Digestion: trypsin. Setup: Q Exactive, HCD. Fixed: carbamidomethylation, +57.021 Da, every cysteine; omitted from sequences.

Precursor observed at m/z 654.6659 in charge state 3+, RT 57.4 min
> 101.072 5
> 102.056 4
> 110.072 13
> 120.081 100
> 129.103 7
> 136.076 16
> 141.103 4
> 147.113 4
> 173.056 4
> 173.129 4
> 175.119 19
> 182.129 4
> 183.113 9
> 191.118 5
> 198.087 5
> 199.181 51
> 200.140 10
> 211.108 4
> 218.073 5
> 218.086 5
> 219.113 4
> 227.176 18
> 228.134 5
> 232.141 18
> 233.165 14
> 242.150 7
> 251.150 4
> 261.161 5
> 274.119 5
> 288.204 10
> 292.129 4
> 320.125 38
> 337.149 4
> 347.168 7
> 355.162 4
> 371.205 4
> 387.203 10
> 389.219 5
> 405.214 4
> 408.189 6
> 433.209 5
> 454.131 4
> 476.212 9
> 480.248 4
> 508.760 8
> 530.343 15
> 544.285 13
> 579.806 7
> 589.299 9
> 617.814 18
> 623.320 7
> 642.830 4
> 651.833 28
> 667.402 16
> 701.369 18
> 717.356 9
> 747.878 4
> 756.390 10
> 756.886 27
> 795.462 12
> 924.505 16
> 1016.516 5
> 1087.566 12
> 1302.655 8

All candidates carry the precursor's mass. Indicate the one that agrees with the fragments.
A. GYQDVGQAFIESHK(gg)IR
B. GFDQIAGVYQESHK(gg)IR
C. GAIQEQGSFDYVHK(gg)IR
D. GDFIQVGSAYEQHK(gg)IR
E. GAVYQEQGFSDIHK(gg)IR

D = GDFIQVGSAYEQHK(gg)IR. Matched b and y ion counts: 4 for A, 6 for B, 5 for C, 17 for D and 5 for E.

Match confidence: high, 99%
Fragment annotation: immonium Q 101.072; immonium E 102.056; immonium H 110.072; immonium F 120.081; immonium Y 136.076; b2 173.056; y1 175.119; int(QV-CO) 200.140; int(QV) 228.134; int(FI-CO) 233.165; int(IQ) 242.150; int(FI) 261.161; y2 288.204; a3 292.129; b3 320.125; int(FIQ) 389.219; a4 405.214; b4 433.209; y3 530.343; y7²⁺ 544.285; y8²⁺ 579.806; y9²⁺ 623.320; y10-H2O²⁺ 642.830; y10²⁺ 651.833; y4 667.402; y11²⁺ 701.369; b7 717.356; y12-H2O²⁺ 756.390; y12-NH3²⁺ 756.886; y5 795.462; y6 924.505; y7 1087.566; y10 1302.655